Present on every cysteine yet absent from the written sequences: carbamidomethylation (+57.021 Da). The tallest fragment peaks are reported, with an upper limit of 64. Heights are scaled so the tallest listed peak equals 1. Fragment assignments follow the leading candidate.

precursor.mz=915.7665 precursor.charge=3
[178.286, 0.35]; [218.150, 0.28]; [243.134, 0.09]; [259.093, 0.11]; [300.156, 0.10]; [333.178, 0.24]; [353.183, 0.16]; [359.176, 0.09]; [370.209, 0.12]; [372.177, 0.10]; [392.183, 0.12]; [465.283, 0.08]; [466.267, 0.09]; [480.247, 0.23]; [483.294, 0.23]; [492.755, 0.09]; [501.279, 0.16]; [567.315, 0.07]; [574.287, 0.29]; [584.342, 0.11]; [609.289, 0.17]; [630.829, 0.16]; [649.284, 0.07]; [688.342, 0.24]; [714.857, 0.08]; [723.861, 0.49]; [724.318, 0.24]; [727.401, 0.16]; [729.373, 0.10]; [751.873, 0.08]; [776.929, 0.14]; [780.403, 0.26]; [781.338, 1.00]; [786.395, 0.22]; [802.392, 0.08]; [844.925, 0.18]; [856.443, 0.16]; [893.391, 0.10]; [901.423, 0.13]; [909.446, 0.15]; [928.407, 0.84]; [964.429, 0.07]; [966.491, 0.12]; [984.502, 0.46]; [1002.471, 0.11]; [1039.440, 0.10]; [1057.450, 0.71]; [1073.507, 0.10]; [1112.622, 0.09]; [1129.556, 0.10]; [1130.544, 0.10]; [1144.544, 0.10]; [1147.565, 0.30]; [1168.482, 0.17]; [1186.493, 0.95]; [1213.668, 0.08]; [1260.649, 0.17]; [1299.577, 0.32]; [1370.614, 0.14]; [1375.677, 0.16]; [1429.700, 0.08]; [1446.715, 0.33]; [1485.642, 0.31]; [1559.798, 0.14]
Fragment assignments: 218.15 y2, 333.18 y3, 480.25 y4, 609.29 y5, 724.32 y6, 781.34 y7, 928.41 y8, 1057.45 y9, 1186.49 y10, 1299.58 y11, 1370.61 y12, 1485.64 y13, 370.21 b3, 483.29 b4, 584.34 b5, 727.40 b6, 856.44 b7, 984.50 b8, 1147.57 b9, 1260.65 b10, 1375.68 b11, 1446.72 b12, 1559.80 b13, 1039.44 y9-H2O, 1168.48 y10-H2O, 353.18 b3-NH3, 465.28 b4-H2O, 466.27 b4-NH3, 567.32 b5-NH3, 966.49 b8-H2O, 1129.56 b9-H2O, 1130.54 b9-NH3, 1429.70 b12-NH3, 243.13 int(LE), 259.09 int(EE), 300.16 int(LDA), 372.18 int(LEE), 392.18 int(YLD)
Candidates, best first:
1) QQILTE[+14.0157]EQYLDALEEFGDEFDAK [leaning]
2) QQILTEE[+14.0157]QYLDALEEFGDEFDAK [doubtful]
Protein's organism: Escherichia coli
Precursor neutral mass: 2744.278 Da

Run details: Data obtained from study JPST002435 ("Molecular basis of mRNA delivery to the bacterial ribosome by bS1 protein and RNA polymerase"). Sample organism: Escherichia coli. The sample: fraction: peptide SEC fraction 6. The proteins had been digested by trypsin. Spectra were acquired by HCD fragmentation; the instrument was Orbitrap Fusion Lumos.